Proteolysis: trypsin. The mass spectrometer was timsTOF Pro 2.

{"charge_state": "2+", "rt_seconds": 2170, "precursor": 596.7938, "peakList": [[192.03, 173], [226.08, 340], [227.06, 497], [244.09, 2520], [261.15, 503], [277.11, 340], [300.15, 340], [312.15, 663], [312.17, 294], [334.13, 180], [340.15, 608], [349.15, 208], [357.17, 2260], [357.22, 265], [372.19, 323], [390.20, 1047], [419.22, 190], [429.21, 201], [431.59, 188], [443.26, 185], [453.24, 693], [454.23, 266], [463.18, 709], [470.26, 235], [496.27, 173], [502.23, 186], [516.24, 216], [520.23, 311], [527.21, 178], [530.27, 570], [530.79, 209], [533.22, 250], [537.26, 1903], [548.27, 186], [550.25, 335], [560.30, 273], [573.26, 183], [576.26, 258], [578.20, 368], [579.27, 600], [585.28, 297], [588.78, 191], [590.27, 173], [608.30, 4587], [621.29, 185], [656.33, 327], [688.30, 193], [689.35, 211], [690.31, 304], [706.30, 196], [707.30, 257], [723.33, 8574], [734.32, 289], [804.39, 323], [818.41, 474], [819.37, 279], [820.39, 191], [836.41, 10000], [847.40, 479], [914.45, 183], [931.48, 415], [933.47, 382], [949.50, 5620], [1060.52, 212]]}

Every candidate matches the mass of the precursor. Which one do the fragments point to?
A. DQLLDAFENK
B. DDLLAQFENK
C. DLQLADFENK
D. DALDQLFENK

Result: A, DQLLDAFENK.

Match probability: 99%
Marked peaks: 226.08: b2-H2O | 227.06: b2-NH3 | 244.09: b2 | 261.15: y2 | 300.15: int. LDA | 340.15: b3-NH3 | 357.17: b3 | 372.19: y3-H2O | 390.20: y3 | 453.24: b4-NH3 | 463.18: int. DAFE | 470.26: b4 | 520.23: y4-NH3 | 530.27: y9-H2O++ | 537.26: y4 | 585.28: b5 | 608.30: y5 | 656.33: b6 | 706.30: y6-NH3 | 723.33: y6 | 818.41: y7-H2O | 836.41: y7 | 931.48: y8-H2O | 949.50: y8 | 1060.52: y9-NH3